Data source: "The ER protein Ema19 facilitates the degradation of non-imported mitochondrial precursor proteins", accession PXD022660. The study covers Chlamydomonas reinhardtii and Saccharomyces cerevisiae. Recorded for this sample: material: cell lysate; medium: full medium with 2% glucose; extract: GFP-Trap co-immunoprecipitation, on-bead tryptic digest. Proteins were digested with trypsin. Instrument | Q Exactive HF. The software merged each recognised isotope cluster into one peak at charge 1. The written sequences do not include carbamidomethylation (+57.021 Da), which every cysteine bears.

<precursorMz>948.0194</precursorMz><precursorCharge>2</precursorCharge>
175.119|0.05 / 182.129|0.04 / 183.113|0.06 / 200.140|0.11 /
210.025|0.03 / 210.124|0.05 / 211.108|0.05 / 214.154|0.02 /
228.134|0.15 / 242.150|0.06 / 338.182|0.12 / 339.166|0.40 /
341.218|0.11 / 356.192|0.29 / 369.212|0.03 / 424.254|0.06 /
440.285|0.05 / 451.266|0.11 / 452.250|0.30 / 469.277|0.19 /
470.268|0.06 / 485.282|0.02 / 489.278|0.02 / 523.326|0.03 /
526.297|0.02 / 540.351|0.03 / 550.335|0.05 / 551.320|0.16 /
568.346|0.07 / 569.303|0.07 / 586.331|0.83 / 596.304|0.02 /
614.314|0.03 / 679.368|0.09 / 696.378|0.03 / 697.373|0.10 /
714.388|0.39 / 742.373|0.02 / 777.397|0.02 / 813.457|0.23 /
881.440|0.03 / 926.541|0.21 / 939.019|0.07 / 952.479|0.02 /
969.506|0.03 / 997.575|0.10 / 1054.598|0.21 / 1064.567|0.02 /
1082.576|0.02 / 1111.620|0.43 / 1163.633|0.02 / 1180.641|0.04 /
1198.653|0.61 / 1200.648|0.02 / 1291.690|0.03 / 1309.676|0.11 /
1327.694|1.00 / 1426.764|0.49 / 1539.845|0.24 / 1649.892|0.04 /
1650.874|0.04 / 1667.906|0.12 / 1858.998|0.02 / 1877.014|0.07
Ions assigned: none made
Candidates: no peptide assigned